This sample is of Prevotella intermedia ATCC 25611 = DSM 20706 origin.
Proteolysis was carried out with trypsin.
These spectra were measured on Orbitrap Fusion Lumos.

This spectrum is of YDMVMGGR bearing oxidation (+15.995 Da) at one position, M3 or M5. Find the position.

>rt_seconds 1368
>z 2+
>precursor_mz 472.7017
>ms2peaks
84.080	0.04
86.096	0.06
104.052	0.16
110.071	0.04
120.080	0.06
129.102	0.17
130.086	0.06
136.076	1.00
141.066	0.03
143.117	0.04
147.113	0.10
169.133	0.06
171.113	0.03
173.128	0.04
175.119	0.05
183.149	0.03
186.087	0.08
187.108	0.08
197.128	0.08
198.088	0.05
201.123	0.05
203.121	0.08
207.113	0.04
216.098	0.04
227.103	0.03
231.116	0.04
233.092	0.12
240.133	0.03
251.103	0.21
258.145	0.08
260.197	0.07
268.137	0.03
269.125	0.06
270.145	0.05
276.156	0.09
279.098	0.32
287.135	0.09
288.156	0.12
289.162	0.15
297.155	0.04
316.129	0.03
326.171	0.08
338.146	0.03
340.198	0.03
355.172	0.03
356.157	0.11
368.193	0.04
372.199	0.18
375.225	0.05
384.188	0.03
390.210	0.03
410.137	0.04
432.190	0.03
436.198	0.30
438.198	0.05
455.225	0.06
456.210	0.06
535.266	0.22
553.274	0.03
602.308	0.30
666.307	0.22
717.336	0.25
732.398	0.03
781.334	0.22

The ions b(3) at 410.137, y(4) at 436.198 and y(5) at 535.266 fit M5 and not M3. The modification lies on M5, hence YDMVM[+15.9949]GGR.

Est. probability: 0.99
Peak assignments:
136.076	immonium Y
279.098	b(2)
436.198	y(4)
602.308	y(6)-CH4SO
717.336	y(7)-CH4SO
666.307	y(6)
535.266	y(5)
781.334	y(7)
251.103	a(2)
372.199	y(4)-CH4SO
104.052	immonium M
289.162	y(3)
203.121	internal MV-CO
175.119	y(1)
231.116	internal MV
410.137	b(3)
268.137	y(5) 2+